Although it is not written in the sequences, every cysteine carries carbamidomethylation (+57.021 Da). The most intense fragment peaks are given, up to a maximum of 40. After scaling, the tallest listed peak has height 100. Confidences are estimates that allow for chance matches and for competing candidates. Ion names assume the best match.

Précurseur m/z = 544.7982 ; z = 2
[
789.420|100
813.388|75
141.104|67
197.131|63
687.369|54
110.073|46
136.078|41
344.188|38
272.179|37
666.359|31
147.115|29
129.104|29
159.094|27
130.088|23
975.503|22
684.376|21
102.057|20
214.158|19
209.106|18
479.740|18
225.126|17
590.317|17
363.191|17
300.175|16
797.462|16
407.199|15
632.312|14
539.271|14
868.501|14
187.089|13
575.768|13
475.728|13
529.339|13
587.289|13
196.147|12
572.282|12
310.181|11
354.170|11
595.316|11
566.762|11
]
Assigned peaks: immonium E at 102.057, y1-H2O at 129.104, y1-NH3 at 130.088, y1 at 147.115, immonium W at 159.094, a2 at 272.179, b2 at 300.175, y3 at 363.191, y9-NH3^2 at 479.740, y8 at 789.420, y9 at 975.503
Possible sequences:
1) IWGGAQISEK (0.90)
PTMs: none
Calculated monoisotopic mass: 1087.5662 Da
Intensity explained: 32%
Cleavages seen: 4 of 9
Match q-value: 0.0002
Protein's organism: Carnobacterium divergens
Neutral mass: 1087.582 Da
Stretches of unproven order: G3-I7, S8-E9

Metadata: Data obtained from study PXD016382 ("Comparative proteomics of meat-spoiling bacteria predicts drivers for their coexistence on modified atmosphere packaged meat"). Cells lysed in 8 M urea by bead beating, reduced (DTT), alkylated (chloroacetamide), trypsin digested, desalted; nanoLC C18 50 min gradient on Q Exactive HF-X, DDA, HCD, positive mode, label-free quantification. Sample conditions: material: bacterial cells; medium: meat simulation medium; time: exponential growth phase. Digestion enzyme: trypsin. Spectra were recorded on Q Exactive HF-X using HCD fragmentation.